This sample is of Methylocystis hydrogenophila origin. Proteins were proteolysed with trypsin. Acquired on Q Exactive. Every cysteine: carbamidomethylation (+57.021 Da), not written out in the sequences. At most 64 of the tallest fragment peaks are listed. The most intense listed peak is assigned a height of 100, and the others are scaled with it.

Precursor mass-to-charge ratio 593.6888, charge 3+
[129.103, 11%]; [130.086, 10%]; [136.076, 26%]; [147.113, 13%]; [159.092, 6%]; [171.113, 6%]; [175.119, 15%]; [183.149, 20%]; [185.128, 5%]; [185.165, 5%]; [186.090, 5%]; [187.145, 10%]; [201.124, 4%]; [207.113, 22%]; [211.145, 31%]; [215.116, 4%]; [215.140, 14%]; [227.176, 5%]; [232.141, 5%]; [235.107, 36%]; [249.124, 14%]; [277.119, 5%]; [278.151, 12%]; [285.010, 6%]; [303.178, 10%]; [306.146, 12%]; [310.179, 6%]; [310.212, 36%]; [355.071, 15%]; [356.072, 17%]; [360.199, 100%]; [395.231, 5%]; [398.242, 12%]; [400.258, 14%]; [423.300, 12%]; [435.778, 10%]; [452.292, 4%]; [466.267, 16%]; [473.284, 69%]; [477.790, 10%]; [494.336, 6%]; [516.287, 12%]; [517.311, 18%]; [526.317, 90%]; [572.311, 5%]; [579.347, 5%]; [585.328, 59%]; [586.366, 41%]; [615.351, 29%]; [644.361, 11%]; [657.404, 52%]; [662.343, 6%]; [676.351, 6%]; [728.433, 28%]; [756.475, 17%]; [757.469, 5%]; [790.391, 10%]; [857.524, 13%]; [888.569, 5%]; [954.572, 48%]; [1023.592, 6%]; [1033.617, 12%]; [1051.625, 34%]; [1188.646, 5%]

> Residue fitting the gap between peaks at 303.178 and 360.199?
The step is 57.021; glycine (G) has residue mass 57.021 and matches it.

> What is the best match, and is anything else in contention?
YAAPIVLPPTVAILGAGR (0.99)

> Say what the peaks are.
  136.076 immonium Y
  171.113 internal VA
  175.119 y1
  183.149 internal PI-CO
  185.128 internal AI
  201.124 internal TV
  207.113 a2
  211.145 internal PI
  215.116 y2-NH3
  227.176 internal IL
  232.141 y2
  235.107 b2
  278.151 a3
  303.178 y3
  306.146 b3
  310.212 internal PIV
  360.199 y4
  395.231 internal PPTV
  423.300 internal PIVL
  466.267 internal PPTVA
  473.284 y5
  477.790 y10^2+
  516.287 b5
  517.311 y11-H2O^2+
  526.317 y11^2+
  579.347 internal PPTVAI
  586.366 y6
  615.351 b6
  657.404 y7
  728.433 b7
  756.475 y8
  857.524 y9
  954.572 y10
  1023.592 b10
  1033.617 y11-H2O
  1051.625 y11